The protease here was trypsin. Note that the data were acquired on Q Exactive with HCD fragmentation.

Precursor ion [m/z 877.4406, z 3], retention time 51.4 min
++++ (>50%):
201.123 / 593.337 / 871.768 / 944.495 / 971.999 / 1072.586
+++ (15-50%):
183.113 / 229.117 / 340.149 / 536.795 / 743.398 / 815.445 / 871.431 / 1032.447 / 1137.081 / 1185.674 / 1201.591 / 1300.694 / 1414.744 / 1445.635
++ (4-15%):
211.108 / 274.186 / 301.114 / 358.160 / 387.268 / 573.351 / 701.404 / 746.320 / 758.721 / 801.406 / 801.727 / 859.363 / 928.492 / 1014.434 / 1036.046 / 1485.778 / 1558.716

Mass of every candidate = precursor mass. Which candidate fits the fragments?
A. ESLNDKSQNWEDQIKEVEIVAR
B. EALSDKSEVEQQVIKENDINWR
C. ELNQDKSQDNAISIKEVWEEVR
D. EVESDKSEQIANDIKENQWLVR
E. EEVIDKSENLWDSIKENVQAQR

EVESDKSEQIANDIKENQWLVR, candidate D. Per candidate, the matched b and y ions number 0 for A, 1 for B, 1 for C, 24 for D and 3 for E.

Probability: 0.99
Peak assignments: y(2) 274.19; y(3) 387.27; y(4) 573.35; y(5) 701.40; y(6) 815.45; y(7) 944.50; y(8) 1072.59; y(8)++ 536.80; y(9) 1185.67; y(9)++ 593.34; y(10) 1300.69; y(11) 1414.74; y(12) 1485.78; y(12)++ 743.40; y(15)++ 928.49; y(16)++ 972.00; y(17)++ 1036.05; y(19)++ 1137.08; y(20)++ 1201.59; y(20)+++ 801.41; b(2) 229.12; b(3) 358.16; b(9) 1032.45; b(13) 1445.64; b(14) 1558.72; b(2)-H2O 211.11; b(3)-H2O 340.15; b(9)-H2O 1014.43; a(2) 201.12; precursor-H2O+++ 871.43; precursor-NH3+++ 871.77; int(AND) 301.11